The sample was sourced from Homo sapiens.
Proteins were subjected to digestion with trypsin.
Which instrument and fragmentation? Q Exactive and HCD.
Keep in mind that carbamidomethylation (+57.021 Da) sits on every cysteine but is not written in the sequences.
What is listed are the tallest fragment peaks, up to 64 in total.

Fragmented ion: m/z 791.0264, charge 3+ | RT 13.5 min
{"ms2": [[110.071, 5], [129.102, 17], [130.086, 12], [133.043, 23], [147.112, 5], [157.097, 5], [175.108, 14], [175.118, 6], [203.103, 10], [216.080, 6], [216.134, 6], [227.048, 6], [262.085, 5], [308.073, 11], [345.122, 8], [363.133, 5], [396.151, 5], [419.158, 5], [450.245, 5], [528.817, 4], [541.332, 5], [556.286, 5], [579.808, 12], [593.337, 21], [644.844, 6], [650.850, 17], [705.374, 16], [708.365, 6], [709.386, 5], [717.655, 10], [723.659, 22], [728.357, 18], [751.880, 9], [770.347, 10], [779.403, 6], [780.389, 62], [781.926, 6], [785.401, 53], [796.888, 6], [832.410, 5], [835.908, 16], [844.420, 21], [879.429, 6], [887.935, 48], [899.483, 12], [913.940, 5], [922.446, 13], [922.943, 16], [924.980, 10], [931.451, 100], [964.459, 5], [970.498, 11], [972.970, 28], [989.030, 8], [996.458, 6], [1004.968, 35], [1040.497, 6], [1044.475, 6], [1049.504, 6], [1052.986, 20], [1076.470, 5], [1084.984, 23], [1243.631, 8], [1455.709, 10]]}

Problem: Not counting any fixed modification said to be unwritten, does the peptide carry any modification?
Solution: Yes. Present: oxidation on M4.

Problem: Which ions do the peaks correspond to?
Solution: 175.118 -> y1+ +R | 528.817 -> y8++ | 593.337 -> y9++ +E | 650.850 -> y10++ +D | 708.365 -> y11++ +D | 751.880 -> y12++ +S | 780.389 -> y13++ +G | 844.420 -> y14++ +Q | 887.935 -> y15++ +S | 931.451 -> y16++ +S | 1004.968 -> y17++ +M[+15.9949] | 1084.984 -> y18++ +C | 723.659 -> y18+++ | 203.103 -> b2+ +TT | 363.133 -> b3+ +C | 835.908 -> y14-NH3++ | 879.429 -> y15-NH3++ | 922.446 -> y16-H2O++ | 922.943 -> y16-NH3++ | 972.970 -> y17-CH4SO++ | 996.458 -> y17-NH3++ | 1052.986 -> y18-CH4SO++ | 1076.470 -> y18-NH3++ | 345.122 -> b3-H2O+ | 175.108 -> a2+ | 262.085 -> TC internal | 308.073 -> CM[+15.9949] internal | 133.043 -> imm. C(cam)

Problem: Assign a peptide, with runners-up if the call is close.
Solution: TTCM[+15.9949]SSQGSDDEQIKRENIR (0.99)